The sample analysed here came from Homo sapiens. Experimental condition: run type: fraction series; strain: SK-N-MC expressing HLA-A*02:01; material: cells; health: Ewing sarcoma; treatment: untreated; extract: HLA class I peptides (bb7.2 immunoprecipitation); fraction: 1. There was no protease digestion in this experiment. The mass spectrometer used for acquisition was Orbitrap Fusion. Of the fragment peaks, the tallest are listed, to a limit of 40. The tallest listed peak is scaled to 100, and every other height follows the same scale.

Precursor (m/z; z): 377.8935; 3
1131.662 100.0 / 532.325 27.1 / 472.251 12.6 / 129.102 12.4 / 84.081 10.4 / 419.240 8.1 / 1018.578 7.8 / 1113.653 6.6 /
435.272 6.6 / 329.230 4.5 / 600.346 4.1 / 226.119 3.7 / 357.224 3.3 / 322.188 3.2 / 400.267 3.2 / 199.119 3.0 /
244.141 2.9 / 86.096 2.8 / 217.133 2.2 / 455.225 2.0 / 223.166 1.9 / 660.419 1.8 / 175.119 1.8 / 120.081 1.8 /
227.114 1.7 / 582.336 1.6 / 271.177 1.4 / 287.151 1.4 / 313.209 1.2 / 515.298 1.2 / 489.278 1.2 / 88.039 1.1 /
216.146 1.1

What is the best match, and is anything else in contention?
RSIDKPFRL [firm]

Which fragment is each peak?
prec = 1131.662 | y_4 = 532.325 | b_4 = 472.251 | imm. K-NH3 = 84.081 | y_3 = 435.272 | a_3 = 329.230 | b_5 = 600.346 | b_3 = 357.224 | b_2 = 244.141 | imm. L/I = 86.096 | b_4-NH3 = 455.225 | y_5 = 660.419 | imm. F = 120.081 | b_2-NH3 = 227.114 | b_5-H2O = 582.336 | y_2-NH3 = 271.177 | y_4-NH3 = 515.298 | imm. D = 88.039 | a_2 = 216.146

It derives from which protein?
HBS1-like protein (HBS1L, Q9Y450), residues 482 to 490.